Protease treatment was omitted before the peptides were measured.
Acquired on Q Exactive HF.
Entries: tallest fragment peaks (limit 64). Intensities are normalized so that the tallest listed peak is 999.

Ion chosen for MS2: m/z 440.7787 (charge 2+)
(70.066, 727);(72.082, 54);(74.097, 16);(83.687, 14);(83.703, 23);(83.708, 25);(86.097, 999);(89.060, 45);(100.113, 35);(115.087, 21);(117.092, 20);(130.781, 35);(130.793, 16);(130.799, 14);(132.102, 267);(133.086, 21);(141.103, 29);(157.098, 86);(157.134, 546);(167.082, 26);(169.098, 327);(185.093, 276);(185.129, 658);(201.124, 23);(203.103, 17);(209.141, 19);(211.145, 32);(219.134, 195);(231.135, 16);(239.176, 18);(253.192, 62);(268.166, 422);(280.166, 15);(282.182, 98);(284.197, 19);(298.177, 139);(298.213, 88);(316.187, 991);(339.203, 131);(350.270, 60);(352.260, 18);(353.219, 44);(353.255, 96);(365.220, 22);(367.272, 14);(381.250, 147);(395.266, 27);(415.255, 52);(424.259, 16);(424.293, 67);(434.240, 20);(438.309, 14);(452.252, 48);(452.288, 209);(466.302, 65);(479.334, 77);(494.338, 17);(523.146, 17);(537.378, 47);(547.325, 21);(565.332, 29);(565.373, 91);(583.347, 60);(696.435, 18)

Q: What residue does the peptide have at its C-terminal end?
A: L/I, that is, leucine or isoleucine.

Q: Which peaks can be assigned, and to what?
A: 70.066 = immonium P, 72.082 = immonium V, 86.097 = immonium L/I, 132.102 = y1, 141.103 = int. PA-CO, 157.098 = int. PS-CO, 157.134 = a2, 167.082 = int. PS-H2O, 169.098 = int. PA, 185.093 = int. PS, 185.129 = b2, 201.124 = y2-H2O, 211.145 = int. LP, 219.134 = y2, 268.166 = int. PAV, 282.182 = int. LPA, 298.177 = y3-H2O, 298.213 = b3, 316.187 = y3, 365.220 = int. PAVP, 367.272 = a4, 381.250 = int. LPAV, 395.266 = b4, 415.255 = y4, 438.309 = a5, 452.252 = int. PAVPS, 466.302 = b5, 537.378 = a6, 565.332 = y6-H2O, 565.373 = b6, 583.347 = y6, 696.435 = y7

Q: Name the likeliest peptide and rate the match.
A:
  ALLPAVPSL	99%

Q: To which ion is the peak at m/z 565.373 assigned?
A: m/z 565.373: b6, the first 6 residues (ALLPAV), charge 1+.

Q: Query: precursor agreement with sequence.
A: Calculated m/z 440.7788 implies an error of -0.1 ppm.